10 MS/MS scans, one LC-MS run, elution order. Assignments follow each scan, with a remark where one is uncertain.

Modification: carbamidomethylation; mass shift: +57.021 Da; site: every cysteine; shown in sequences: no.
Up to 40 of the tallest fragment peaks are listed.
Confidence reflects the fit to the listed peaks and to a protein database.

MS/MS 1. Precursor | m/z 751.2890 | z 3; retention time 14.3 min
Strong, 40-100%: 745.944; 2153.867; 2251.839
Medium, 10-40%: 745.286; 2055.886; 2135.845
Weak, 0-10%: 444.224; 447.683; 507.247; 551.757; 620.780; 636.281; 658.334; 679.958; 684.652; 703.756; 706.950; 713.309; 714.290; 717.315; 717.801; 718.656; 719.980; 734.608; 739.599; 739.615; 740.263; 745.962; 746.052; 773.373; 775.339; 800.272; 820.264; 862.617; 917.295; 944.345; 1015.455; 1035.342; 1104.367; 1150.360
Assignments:
y5+	507.247
y6+ +E	636.281
y10++	551.757
y13++ +DTD	717.315
b8+	1035.342
b9+ +D	1150.360
b12++ +SEI	740.263
b13-NH3++	800.272
parent-H2O+++	745.286
Proposed sequence: QRGS[Phospho]ET[Phospho]DTDSEIHESASDK 80% or QRGS[Phospho]ETDT[Phospho]DSEIHESASDK 5% or something else 15%

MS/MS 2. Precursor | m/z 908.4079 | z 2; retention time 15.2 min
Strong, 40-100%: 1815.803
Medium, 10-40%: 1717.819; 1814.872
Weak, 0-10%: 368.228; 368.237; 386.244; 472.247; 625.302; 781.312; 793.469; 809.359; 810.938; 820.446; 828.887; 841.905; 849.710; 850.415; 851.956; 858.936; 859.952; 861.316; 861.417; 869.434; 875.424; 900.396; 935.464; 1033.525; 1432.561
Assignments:
y4+	472.247
b3+ +KKE	386.244
b8+	935.464
b3-H2O+	368.228
parent+	1815.803
Proposed sequence: KKEPAITS[Phospho]QNS[Phospho]PEAR 40% or KKEPAIT[Phospho]SQNS[Phospho]PEAR 20% or something else 40%

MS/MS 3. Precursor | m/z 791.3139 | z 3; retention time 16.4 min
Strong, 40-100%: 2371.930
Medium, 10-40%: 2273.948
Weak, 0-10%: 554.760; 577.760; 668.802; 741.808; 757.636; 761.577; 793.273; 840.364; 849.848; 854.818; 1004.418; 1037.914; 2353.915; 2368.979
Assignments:
y18++	854.818
y22-H3PO4++	1037.914
parent+	2371.930
Proposed sequence: AKS[Phospho]PISSGSGGSHMS[Phospho]GTSSSSGMK 5% or AKS[Phospho]PISSGSGGSHMSGTSSSS[Phospho]GMK 5% or AKS[Phospho]PISSGSGGSHMSGTSSS[Phospho]SGMK 5% or AKS[Phospho]PISSGSGGSHMSGTSS[Phospho]SSGMK 5% or something else 80%

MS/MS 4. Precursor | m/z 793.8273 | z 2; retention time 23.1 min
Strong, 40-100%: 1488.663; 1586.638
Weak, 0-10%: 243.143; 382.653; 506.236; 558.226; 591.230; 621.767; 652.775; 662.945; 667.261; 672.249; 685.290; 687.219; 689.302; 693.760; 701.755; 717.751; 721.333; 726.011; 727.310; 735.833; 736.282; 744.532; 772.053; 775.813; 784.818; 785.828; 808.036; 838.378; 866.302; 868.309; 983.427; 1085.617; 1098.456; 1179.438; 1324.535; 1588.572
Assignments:
y7+	721.333
y9+ +FD	983.427
y10+ +D	1098.456
y12++ +S[Phospho]H	701.755
b7+	866.302
b10+ +PTD	1179.438
y12-H3PO4++	652.775
b5-H3PO4+	506.236
parent-H2O++	784.818
parent+	1586.638
Proposed sequence: IAS[Phospho]HDFDPTDSSSK 90%
PTMs: phosphorylation on S3 | Theoretical neutral mass: 1585.6297 Da | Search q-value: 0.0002

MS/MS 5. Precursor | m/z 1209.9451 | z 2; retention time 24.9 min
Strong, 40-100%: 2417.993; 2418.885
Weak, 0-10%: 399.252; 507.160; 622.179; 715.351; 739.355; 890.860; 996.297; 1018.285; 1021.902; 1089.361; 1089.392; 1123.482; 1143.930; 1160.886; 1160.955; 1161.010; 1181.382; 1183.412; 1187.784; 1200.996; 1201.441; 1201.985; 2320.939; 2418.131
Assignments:
y4+	507.160
y5+ +D	622.179
y10+	1181.382
y18++	1089.361
b9+	1123.482
b6-NH3+	739.355
parent-H3PO4++	1160.955
parent-NH3++	1201.441
Proposed sequence: QIRPCTS[Phospho]LSDGEEDEDDEDE 45% or QIRPCTSLS[Phospho]DGEEDEDDEDE 30% or QIRPCT[Phospho]SLSDGEEDEDDEDE 10%

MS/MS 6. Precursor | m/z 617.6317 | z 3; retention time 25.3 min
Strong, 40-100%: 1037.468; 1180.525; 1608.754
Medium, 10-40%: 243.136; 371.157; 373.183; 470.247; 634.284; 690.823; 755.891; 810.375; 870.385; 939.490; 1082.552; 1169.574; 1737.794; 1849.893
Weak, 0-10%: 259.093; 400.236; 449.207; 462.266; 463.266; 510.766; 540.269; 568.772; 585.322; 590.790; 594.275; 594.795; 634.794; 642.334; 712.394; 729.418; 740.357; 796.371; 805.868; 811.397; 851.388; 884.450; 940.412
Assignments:
y7+	810.375
y8++ +S	449.207
y11+ +PEG	1180.525
y12++ +S	634.284
y13++ +L	690.823
y14++ +V	740.357
y15+ +E	1608.754
y16+ +E	1737.794
b2+ +IE	243.136
y7-H3PO4+	712.394
y11-H3PO4+	1082.552
y12-H3PO4+	1169.574
y15-H3PO4++	755.891
y15-NH3++	796.371
internal EE	259.093
internal SPEG	371.157
Proposed sequence: IEEVLSPEGSPSKS[Phospho]PSK 75% or IEEVLSPEGSPSKSPS[Phospho]K 15% or IEEVLSPEGSPS[Phospho]KSPSK 10%

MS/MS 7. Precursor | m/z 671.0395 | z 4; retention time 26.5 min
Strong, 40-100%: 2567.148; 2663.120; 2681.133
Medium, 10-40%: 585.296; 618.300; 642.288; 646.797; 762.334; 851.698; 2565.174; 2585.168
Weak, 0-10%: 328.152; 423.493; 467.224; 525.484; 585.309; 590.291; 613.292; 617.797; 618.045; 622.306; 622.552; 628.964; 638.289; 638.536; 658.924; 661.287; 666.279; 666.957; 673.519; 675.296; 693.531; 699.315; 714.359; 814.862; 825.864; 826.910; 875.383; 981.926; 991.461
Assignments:
y5+	585.296
y13++	825.864
y20+++	851.698
b5+	622.306
b4-H2O+	467.224
b12-NH3++	762.334
b14-NH3++	875.383
parent+	2681.133
Proposed sequence: QQDLHLES[Phospho]PQRQPEYS[Phospho]PESPR 45% or QQDLHLES[Phospho]PQRQPEY[Phospho]SPESPR 10% or something else 45%

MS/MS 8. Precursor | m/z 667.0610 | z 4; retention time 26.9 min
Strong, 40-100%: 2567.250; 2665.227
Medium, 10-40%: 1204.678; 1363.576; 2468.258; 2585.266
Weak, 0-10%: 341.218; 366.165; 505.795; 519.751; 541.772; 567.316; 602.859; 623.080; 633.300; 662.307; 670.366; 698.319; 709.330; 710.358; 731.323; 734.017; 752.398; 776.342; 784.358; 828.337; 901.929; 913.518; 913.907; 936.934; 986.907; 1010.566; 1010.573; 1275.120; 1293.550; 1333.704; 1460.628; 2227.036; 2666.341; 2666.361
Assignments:
y3+ +PPK	341.218
y5+ +PE	567.316
y8+ +AFK	913.518
y9+ +P	1010.566
y9++	505.795
y11+ +PP	1204.678
y19+++	734.017
b14++	828.337
b7-H3PO4+	698.319
b10-H3PO4++	541.772
b12-H3PO4+	1363.576
b13-H3PO4+	1460.628
b17-H3PO4++	936.934
b20-H3PO4+	2227.036
parent+	2665.227
Proposed sequence: RAAS[Phospho]SDQLRDNS[Phospho]PPPAFKPEPPK 45% or RAASS[Phospho]DQLRDNS[Phospho]PPPAFKPEPPK 40%

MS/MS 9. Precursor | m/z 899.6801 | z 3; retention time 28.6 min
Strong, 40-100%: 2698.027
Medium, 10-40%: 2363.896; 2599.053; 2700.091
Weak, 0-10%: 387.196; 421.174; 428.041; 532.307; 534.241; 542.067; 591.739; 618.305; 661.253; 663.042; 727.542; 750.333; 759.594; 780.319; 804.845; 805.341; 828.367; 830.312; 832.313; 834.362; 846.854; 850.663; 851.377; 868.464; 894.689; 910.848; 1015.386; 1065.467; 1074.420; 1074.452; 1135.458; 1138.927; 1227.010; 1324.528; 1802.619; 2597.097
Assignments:
y4+	532.307
y9+	1135.458
y13++	830.312
y17++	1074.420
y18++ +E	1138.927
y19+ +S	2363.896
b4+	421.174
y14-H3PO4++	846.854
b6-H2O+	661.253
Proposed sequence: FGESEEVEMEVES[Phospho]DEEDDKQEK 90%
PTMs: phosphorylation on S13 | Theoretical neutral mass: 2696.0208 Da | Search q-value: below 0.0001

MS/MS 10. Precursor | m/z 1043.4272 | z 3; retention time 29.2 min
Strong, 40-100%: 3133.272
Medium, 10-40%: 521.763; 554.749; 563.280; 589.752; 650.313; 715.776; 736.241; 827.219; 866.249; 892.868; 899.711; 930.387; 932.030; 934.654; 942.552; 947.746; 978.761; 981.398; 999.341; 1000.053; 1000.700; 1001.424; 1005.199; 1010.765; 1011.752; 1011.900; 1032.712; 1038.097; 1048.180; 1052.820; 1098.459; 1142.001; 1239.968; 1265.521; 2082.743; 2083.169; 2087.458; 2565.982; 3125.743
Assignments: no ion series assigned
Proposed sequence: unassigned

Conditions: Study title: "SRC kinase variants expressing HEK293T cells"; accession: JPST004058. Species sampled: Homo sapiens. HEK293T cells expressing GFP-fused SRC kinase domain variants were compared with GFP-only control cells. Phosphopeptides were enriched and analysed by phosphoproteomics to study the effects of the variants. Conditions of this sample: strain: HEK293T; material: cell lysate; extract: TiO2 phosphopeptide enrichment; genotype: GFP only (control). Peptides were produced with trypsin as the protease.